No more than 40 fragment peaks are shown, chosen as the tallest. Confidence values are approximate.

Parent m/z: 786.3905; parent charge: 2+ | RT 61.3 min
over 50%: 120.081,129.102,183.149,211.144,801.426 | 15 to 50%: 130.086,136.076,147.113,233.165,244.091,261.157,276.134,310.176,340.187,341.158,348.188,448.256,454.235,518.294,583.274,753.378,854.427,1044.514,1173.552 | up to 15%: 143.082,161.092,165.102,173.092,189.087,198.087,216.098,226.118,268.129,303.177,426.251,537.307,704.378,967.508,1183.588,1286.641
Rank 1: STPLENEPWGLSNK - 99%
Modified residues: none
Molecular formula: C69H106N18O24
Intensity explained: 45%
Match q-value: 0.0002
Precursor neutral mass: 1570.766 Da
What each peak is:
m/z 147.11: y1
m/z 261.16: y2
m/z 348.19: y3
m/z 518.29: y5
m/z 704.38: y6
m/z 801.43: y7
m/z 1044.51: y9
m/z 1173.55: y10
m/z 1286.64: y11
m/z 189.09: b2
m/z 129.10: y1-H2O
m/z 130.09: y1-NH3
m/z 268.13: b3-H2O
m/z 161.09: a2
m/z 340.19: PLE internal
m/z 583.27: PLENE internal

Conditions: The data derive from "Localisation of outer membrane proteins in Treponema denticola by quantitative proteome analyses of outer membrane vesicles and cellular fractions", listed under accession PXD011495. Sampled organism(s): Treponema denticola ATCC 35405. Sample conditions: strain: ATCC 35405. Proteolytic enzyme: trypsin. The spectra were recorded on Q Exactive.